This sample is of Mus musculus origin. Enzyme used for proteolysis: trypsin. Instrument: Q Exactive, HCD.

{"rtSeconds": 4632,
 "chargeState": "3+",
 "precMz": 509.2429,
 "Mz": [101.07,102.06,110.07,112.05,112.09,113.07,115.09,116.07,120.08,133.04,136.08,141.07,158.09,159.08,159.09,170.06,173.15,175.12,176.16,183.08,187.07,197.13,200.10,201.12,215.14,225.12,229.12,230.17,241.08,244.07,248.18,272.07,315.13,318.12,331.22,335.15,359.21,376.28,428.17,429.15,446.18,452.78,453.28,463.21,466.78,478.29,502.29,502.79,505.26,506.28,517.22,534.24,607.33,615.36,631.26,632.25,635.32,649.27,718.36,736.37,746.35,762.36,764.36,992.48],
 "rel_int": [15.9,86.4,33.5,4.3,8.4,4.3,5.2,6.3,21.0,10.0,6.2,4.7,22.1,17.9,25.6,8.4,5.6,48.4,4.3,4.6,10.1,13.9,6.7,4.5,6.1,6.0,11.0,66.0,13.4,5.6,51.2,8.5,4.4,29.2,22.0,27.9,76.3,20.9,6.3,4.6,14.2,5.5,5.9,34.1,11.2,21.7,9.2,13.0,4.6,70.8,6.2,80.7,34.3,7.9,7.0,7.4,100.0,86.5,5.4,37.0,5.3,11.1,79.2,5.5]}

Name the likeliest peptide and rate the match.
[TMT6plex]-EFEELDAQC[Carbamidomethyl]R - 99%

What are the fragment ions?
101.07  imm Q
102.06  imm E
112.09  imm R-NH3
120.08  imm F
133.04  imm C(cam)
158.09  y1-NH3
159.08  internal DA-CO
175.12  y1
187.07  internal DA
200.10  internal AQ
201.12  internal LD-CO
229.12  internal LD
230.17  intact tag
315.13  internal DAQ
318.12  y2-NH3
331.22  a1
335.15  y2
359.21  b1
446.18  y3-NH3
463.21  y3
478.29  a2
506.28  b2
517.22  y4-NH3
534.24  y4
607.33  a3
631.26  y5-H2O
632.25  y5-NH3
635.32  b3
649.27  y5
736.37  a4
746.35  b4-H2O
762.36  y6
764.36  b4
992.48  b6

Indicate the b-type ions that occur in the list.
b1, b2, b3, b4 and b6.

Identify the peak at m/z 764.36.
The ion b4 accounts for m/z 764.36: the first 4 residues (EFEE), charge 1+.

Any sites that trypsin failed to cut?
The peptide contains none.